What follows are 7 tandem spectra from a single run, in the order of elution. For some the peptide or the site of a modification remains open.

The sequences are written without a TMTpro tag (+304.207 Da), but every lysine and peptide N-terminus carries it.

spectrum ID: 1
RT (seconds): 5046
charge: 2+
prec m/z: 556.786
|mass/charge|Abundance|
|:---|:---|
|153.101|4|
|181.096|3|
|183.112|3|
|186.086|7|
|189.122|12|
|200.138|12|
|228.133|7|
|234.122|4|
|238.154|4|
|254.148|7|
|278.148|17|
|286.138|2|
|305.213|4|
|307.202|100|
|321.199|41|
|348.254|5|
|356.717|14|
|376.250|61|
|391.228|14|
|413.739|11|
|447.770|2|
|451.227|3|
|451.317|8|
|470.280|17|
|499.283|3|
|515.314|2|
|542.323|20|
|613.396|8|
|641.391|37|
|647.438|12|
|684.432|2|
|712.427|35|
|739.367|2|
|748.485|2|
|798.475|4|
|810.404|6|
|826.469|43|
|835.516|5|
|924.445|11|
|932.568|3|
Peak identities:
- y2 +IG, 189.122
- b1 +A, 376.250
- b4 +PS[Phospho]V, 739.367
- b5 +A, 810.404
- b6 +N, 924.445
- y3-NH3, 286.138
- b3-H3PO4, 542.323
- b4-H3PO4, 641.391
- b5-H3PO4, 712.427
- b6-H3PO4, 826.469
- a1, 348.254
- int AN, 186.086
- int NI-CO, 200.138
- int NI, 228.133
- whole tag, 305.213
Best candidate: APS[Phospho]VANIG (confidence 99%)
Calculated monoisotopic mass: 1111.5599 Da | Share of listed intensity explained: 47%

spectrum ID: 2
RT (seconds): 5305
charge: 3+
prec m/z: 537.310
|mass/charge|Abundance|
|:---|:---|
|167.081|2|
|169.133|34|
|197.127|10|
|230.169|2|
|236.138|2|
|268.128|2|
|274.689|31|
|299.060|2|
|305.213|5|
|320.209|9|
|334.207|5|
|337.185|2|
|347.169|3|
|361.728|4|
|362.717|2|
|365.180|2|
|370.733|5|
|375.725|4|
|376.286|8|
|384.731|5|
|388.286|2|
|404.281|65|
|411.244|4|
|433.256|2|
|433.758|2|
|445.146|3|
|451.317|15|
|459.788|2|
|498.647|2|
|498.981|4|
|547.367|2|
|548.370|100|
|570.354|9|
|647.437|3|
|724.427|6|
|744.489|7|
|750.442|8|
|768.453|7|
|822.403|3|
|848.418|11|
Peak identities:
- y1 +K, 451.317
- y2 +P, 548.370
- y2++, 274.689
- y3 +V, 647.437
- y4 +P, 744.489
- b1 +V, 404.281
- b3-H3PO4, 570.354
- b5-H3PO4, 768.453
- b5-H2O, 848.418
- a1, 376.286
- int PV-CO, 169.133
- int PV, 197.127
- whole tag, 305.213
Best candidate: VPS[Phospho]PTPVPK (confidence 95%)
Calculated monoisotopic mass: 1608.9137 Da | Share of listed intensity explained: 77%

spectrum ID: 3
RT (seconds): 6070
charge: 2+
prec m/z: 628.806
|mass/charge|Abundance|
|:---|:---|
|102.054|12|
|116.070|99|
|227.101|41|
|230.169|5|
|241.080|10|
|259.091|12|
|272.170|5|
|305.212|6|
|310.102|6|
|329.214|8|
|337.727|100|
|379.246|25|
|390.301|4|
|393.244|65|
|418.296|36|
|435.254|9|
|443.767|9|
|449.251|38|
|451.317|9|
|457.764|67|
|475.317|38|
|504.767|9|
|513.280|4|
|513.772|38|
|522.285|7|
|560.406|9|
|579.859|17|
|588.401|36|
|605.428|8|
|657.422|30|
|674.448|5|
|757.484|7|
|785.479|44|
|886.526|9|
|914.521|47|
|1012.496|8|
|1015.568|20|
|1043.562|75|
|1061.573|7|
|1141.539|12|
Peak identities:
- y1 +P, 116.070
- b1 +L, 418.296
- b2 +G, 475.317
- b3 +L, 588.401
- b6 +S[Phospho]QE, 1012.496
- b7 +E, 1141.539
- y2-H2O, 227.101
- b4-H3PO4, 657.422
- b5-H3PO4, 785.479
- b6-H3PO4, 914.521
- b7-H3PO4, 1043.562
- a1, 390.301
- a3, 560.406
- int EE-H2O, 241.080
- int EE, 259.091
- E immonium, 102.054
- whole tag, 305.212
Best candidate: LGLS[Phospho]QEEP (confidence 98%)
Calculated monoisotopic mass: 1255.6022 Da | Share of listed intensity explained: 52%

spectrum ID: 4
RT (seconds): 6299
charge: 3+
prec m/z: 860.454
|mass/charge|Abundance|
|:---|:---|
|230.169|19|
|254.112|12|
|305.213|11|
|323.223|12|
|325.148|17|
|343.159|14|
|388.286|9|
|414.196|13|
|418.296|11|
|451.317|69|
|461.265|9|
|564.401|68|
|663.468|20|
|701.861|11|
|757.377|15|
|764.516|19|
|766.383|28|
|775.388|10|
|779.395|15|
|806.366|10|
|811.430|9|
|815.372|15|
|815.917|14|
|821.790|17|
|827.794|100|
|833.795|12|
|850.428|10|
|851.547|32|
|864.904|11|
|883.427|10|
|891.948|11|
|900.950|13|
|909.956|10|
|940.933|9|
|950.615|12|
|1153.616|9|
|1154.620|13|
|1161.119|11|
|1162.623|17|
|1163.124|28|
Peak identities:
- y1 +K, 451.317
- y2 +L, 564.401
- y3 +V, 663.468
- y4 +T, 764.516
- y5 +S, 851.547
- y6 +V, 950.615
- b12++, 815.372
- b13++ +V, 864.904
- b2-H3PO4, 461.265
- b11-H3PO4++, 701.861
- b12-H3PO4++, 766.383
- b12-H2O++, 806.366
- b13-H3PO4++, 815.917
- b15-H3PO4++, 909.956
- p-H3PO4+++, 827.794
- whole tag, 305.213
Best candidate: SS[Phospho]LRGEAENATEVSTVLK (confidence 30%); alternatively S[Phospho]SLRGEAENATEVSTVLK (confidence 30%); alternatively SSLRGEAENAT[Phospho]EVSTVLK (confidence 25%); alternatively something unlisted (confidence 15%)
These differ only in where the modification sits.

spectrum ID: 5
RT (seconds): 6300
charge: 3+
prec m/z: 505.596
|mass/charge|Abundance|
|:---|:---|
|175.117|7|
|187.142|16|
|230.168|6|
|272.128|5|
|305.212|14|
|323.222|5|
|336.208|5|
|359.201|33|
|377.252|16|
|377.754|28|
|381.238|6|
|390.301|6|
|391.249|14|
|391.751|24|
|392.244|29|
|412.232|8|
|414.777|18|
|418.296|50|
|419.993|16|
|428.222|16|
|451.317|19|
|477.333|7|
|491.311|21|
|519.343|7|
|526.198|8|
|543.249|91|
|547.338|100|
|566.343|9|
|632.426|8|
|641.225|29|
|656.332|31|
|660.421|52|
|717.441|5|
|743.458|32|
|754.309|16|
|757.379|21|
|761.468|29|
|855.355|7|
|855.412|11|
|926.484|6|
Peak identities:
- y1 +R, 175.117
- y3 +PS, 359.201
- y4 +S[Phospho], 526.198
- y5 +D, 641.225
- y6 +I, 754.309
- y7 +T, 855.355
- b1 +L, 418.296
- b2 +E, 547.338
- b3 +L, 660.421
- b4 +T, 761.468
- y4-H3PO4, 428.222
- y5-H3PO4, 543.249
- y5-H3PO4++, 272.128
- y6-H3PO4, 656.332
- y7-H3PO4, 757.379
- b4-H2O, 743.458
- a1, 390.301
- a2, 519.343
- a3, 632.426
- whole tag, 305.212
Best candidate: LELTIDS[Phospho]PSR (confidence 95%)
Calculated monoisotopic mass: 1513.7714 Da | Share of listed intensity explained: 68%

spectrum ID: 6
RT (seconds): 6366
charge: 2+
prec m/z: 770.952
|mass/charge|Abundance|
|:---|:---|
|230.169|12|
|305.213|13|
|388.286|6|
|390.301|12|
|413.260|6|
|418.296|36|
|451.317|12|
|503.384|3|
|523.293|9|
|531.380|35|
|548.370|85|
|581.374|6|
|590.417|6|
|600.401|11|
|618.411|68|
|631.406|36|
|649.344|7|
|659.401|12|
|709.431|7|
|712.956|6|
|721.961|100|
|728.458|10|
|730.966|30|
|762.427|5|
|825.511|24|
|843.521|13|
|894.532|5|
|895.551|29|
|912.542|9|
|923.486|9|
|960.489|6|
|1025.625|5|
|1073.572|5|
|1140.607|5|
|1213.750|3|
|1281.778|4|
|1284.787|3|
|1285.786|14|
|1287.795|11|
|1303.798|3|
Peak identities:
- y1 +K, 451.317
- y2 +P, 548.370
- y5 +PPT[Phospho], 923.486
- b1 +L, 418.296
- b2 +L, 531.380
- b3 +S, 618.411
- y3-H3PO4, 631.406
- y4-H3PO4, 728.458
- y5-H3PO4, 825.511
- y5-H3PO4++, 413.260
- y6-H3PO4, 912.542
- y7-H3PO4, 1025.625
- b3-H2O, 600.401
- b6-H3PO4, 895.551
- a1, 390.301
- a2, 503.384
- a3, 590.417
- p-H3PO4++, 721.961
- whole tag, 305.213
Best candidate: LLSPPT[Phospho]PK (confidence 98%)
Calculated monoisotopic mass: 1539.8923 Da | Share of listed intensity explained: 75%

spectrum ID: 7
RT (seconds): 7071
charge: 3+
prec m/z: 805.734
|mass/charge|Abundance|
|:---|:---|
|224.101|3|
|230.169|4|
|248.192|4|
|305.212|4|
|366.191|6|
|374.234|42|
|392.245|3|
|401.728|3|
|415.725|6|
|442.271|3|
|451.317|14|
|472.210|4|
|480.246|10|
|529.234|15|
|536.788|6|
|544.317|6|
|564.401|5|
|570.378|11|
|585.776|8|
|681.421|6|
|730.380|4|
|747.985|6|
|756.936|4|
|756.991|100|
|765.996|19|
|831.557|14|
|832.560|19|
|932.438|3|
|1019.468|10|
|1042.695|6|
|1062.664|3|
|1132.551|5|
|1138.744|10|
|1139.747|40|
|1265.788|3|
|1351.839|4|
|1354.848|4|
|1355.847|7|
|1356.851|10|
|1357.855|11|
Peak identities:
- y5, 544.317
- y7 +AD, 730.380
- y9 +SD, 932.438
- y10 +S, 1019.468
- y11 +I, 1132.551
- b1 +H, 442.271
- b6++, 529.234
- b7++ +L, 585.776
- b4-H3PO4++, 366.191
- b5-H3PO4++, 415.725
- b6-H3PO4++, 480.246
- b7-H3PO4++, 536.788
- whole tag, 305.212
Best candidate: HYGS[Phospho]VELLISSDADGAIQR (confidence 95%)
Calculated monoisotopic mass: 2414.1804 Da | Share of listed intensity explained: 19%

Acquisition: TMT-labelled peptides enriched for phosphopeptides (pS/pT/pY), fractionated, analysed by LC-MS with a 180 min gradient. Recorded for this sample: fraction: 7. Peptides were produced with trypsin as the protease. Fragmentation by HCD.